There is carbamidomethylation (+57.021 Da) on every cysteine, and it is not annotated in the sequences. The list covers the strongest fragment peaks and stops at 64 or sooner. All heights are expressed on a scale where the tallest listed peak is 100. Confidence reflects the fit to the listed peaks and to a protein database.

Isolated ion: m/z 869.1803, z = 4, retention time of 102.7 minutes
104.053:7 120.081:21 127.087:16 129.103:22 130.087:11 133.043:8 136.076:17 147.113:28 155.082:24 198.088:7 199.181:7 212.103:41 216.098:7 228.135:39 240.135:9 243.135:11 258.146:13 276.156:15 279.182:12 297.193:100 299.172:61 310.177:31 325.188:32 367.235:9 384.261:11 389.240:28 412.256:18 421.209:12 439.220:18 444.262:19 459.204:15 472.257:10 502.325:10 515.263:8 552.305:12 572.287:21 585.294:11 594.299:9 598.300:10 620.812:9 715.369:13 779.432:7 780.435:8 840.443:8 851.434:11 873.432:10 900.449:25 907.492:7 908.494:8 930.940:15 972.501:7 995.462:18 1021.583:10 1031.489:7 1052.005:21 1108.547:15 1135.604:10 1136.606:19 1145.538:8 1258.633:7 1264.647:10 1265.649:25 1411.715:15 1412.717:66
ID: LNAICPGFVNTAILESIEKEENMGQYIEYK
Conf.: confident
Close rivals: none
Molecular formula: C154H241N37O50S2 | Theoretical neutral mass: 3472.6894 Da | From protein: 15-hydroxyprostaglandin dehydrogenase [NAD(+)] (HPGD, P15428) | Protein positions: 178-207 | Taxon: Homo sapiens | Observed mass: 3472.692 Da | Order not shown by the fragments: L1-N2, P6-F8, N10-A12, S16-E21, G24-Q25
Matched peaks:
immonium M	104.053
immonium F	120.081
y1-H2O	129.103
y1-NH3	130.087
immonium C(cam)	133.043
immonium Y	136.076
y1	147.113
b2	228.135
b3	299.172
y2	310.177
a4	384.261
b4	412.256
y3-H2O	421.209
y3	439.220
NAIC internal	459.204
PGFVN internal	515.263
y4	552.305
b5	572.287
y5	715.369
b8	873.432
y7	900.449
y15++	930.940
b9	972.501
y16++	995.462
y8	1031.489
y17++	1052.005
y18++	1108.547
y9	1145.538
b12	1258.633

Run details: The biological material was derived from Homo sapiens. Digestion enzyme: trypsin. The data were collected using HCD fragmentation.